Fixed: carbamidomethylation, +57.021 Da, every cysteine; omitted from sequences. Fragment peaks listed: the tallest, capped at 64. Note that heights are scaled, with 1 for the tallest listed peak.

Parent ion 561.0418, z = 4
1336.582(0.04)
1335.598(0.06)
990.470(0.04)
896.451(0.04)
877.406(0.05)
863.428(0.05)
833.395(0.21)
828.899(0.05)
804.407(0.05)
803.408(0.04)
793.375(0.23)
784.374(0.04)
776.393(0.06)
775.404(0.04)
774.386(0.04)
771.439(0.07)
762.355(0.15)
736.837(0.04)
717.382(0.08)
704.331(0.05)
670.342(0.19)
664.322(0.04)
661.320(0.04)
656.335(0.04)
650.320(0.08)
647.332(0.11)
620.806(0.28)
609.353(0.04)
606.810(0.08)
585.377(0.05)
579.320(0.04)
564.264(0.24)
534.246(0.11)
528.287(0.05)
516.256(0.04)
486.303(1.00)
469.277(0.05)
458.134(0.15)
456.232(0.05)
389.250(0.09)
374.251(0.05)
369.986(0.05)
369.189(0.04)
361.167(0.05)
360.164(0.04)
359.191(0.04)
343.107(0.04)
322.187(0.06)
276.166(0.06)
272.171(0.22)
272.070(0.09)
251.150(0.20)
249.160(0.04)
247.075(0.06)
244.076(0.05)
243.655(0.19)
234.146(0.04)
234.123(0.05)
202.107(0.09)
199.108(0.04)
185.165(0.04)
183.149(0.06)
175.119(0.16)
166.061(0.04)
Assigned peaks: y1 +R 175.119; y2 +T 276.166; y3 +L 389.250; y4 +P 486.303; y4²⁺ 243.655; y5 +V 585.377; y7 +DA 771.439; b2 +LH 251.150; b3 +A 322.187; b7 774.386; b8²⁺ +H 456.232; b10²⁺ +TD 564.264; b11²⁺ +I 620.806; b12²⁺ +V 670.342; b14²⁺ +MD 793.375; b15²⁺ +A 828.899; y4-NH3 469.277; b14-H2O²⁺ 784.374; internal MD 247.075
Likeliest peptide: LHATDVHHTDIVMDAVPLTR, 0.99
Modifications: none; Monoisotopic mass: 2240.1372 Da; Intensity explained: 52%; Cleavages seen: 14 of 19; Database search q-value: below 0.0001; From protein: mannitol 2-dehydrogenase (Esi_0135_0010, D7FJL9); Residues: 66-85; Species: Ectocarpus siliculosus; Observed mass: 2240.138 Da

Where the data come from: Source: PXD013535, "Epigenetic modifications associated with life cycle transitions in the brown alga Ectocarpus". The origin of the sample is Ectocarpus siliculosus. Digest: trypsin. Which instrument and fragmentation? Q Exactive HF-X and HCD.